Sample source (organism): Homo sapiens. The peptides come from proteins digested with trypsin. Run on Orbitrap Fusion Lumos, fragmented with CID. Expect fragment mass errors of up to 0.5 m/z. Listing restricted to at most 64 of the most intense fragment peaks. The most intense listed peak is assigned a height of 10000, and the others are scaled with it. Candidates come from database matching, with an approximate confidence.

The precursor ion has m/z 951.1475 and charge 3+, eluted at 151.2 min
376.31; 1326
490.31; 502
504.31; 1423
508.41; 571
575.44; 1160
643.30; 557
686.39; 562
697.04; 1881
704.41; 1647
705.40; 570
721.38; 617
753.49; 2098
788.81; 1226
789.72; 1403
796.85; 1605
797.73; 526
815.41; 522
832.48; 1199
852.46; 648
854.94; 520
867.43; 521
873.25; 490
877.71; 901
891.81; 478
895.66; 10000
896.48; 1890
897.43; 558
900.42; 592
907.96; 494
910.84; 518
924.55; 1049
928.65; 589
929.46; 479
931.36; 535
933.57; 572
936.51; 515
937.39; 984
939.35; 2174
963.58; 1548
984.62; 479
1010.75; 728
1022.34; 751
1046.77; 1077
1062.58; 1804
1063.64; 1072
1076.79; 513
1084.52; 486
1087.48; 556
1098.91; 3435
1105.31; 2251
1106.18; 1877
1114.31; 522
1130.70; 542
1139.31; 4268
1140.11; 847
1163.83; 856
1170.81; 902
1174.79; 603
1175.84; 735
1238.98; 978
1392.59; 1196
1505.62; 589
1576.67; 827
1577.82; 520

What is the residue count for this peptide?
Number of residues: 21.

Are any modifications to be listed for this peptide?
Yes, the peptide is modified: a TMT 6/10/11-plex tag on the N-terminus and a TMT 6/10/11-plex tag on K21.

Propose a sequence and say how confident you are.
(+229.16)-DLLMEEDDMALANVVMQEAQK(+229.16)
Certainty: high, 99%

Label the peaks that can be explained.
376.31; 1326 [y1+]
490.31; 502 [n/a]
504.31; 1423 [y2+]
508.41; 571 [n/a]
575.44; 1160 [y3+]
643.30; 557 [n/a]
686.39; 562 [y4-H2O+]
697.04; 1881 [b10++]
704.41; 1647 [y4+]
705.40; 570 [y4+ isotope]
721.38; 617 [y11-H2O++]
753.49; 2098 [b11++]
788.81; 1226 [b12++]
789.72; 1403 [n/a]
796.85; 1605 [n/a]
797.73; 526 [n/a]
815.41; 522 [y5-NH3+]
832.48; 1199 [y5+]
852.46; 648 [n/a]
854.94; 520 [n/a]
867.43; 521 [n/a]
873.25; 490 [n/a]
877.71; 901 [n/a]
891.81; 478 [n/a]
895.66; 10000 [b14++]
896.48; 1890 [n/a]
897.43; 558 [n/a]
900.42; 592 [n/a]
907.96; 494 [n/a]
910.84; 518 [n/a]
924.55; 1049 [n/a]
928.65; 589 [n/a]
929.46; 479 [n/a]
931.36; 535 [n/a]
933.57; 572 [n/a]
936.51; 515 [n/a]
937.39; 984 [n/a]
939.35; 2174 [n/a]
963.58; 1548 [y6+]
984.62; 479 [n/a]
1010.75; 728 [n/a]
1022.34; 751 [n/a]
1046.77; 1077 [n/a]
1062.58; 1804 [y7+]
1063.64; 1072 [y7+ isotope]
1076.79; 513 [n/a]
1084.52; 486 [n/a]
1087.48; 556 [n/a]
1098.91; 3435 [n/a]
1105.31; 2251 [n/a]
1106.18; 1877 [n/a]
1114.31; 522 [n/a]
1130.70; 542 [n/a]
1139.31; 4268 [b18++]
1140.11; 847 [n/a]
1163.83; 856 [n/a]
1170.81; 902 [n/a]
1174.79; 603 [b19++]
1175.84; 735 [n/a]
1238.98; 978 [b20++]
1392.59; 1196 [b10+]
1505.62; 589 [b11+]
1576.67; 827 [b12+]
1577.82; 520 [b12+ isotope]

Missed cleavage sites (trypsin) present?
There are none.

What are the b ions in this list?
b10, b11, b12, b14, b18, b19 and b20.